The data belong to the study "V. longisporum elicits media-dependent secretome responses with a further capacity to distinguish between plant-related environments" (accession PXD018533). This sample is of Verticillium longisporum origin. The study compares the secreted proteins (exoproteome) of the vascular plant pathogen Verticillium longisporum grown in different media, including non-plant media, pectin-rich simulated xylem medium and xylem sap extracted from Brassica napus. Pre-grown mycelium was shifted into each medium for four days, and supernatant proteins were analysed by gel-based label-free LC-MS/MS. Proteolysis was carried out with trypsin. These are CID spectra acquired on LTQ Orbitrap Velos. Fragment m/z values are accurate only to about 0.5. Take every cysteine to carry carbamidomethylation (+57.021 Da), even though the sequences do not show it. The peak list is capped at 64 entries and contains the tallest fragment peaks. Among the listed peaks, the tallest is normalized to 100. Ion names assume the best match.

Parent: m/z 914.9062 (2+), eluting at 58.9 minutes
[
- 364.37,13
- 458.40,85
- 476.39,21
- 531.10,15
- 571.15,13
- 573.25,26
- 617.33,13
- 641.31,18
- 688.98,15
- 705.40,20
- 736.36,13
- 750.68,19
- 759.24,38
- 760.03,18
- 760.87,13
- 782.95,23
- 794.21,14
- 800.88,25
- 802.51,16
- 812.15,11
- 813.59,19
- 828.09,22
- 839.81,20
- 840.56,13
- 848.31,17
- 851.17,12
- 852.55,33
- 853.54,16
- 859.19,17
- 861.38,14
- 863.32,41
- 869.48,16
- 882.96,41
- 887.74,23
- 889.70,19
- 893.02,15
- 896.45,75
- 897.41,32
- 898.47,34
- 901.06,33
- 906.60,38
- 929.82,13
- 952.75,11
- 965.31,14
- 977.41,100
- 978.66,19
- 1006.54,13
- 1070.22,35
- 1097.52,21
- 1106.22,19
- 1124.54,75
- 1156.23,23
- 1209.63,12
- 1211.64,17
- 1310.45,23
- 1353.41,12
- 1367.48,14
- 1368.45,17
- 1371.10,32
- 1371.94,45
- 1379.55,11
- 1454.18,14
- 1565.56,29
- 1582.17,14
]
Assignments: y3 at 458.40; y4 at 573.25; y6 at 759.24; y8 at 977.41; y9 at 1124.54; y10 at 1310.45; y11 at 1367.48; b6 at 705.40; b7 at 852.55; b9 at 1070.22; y13-NH3 at 1565.56; b12-H2O at 1353.41; b7 isotope at 853.54
Call: VM(ox)QSGWFAFADDPWR (near certain)
Modifications: oxidation on M2
Error: -3.3 ppm
Precursor neutral mass: 1827.798 Da
Order not shown by the fragments: V1-S4, A8-F9, A10-D11, P13-R15